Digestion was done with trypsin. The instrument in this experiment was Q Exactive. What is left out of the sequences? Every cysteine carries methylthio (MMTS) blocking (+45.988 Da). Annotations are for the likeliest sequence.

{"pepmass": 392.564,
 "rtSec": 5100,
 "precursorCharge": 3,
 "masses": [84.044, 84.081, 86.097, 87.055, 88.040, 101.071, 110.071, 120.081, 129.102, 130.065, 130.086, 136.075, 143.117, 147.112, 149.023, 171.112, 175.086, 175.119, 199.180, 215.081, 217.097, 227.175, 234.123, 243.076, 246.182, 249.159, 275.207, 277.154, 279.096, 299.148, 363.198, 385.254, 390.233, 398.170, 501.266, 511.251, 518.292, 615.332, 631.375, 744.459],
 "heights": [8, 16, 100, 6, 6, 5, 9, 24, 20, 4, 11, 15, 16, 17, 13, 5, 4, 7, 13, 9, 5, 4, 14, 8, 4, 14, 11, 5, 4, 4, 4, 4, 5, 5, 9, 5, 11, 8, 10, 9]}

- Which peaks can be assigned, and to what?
  147.112: y1+ +K; 275.207: y2+ +K; 390.233: y3+ +D; 518.292: y4+ +Q; 631.375: y5+ +I; 744.459: y6+ +L; 129.102: y1-H2O+; 130.086: y1-NH3+; 501.266: y4-NH3+; 87.055: a1+; 234.123: a2+; 143.117: internal GI-CO; 171.112: internal GI; 199.180: internal IL-CO; 227.175: internal IL; 84.044: immonium Q-NH3; 84.081: immonium K-NH3; 86.097: immonium L/I; 88.040: immonium D; 101.071: immonium Q; 120.081: immonium F

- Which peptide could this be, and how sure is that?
  NFGILIQDKK
ID confidence: 99%
Competing matches: -

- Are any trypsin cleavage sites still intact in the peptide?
  Count: 1. Location: after K9.

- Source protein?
  Nucleoporin NIC96 (NIC96, P34077), residues 158 to 167.

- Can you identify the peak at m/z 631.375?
  The peak at m/z 631.375 comes from y5+, that is, the last 5 residues (IQDKK), charge 1+.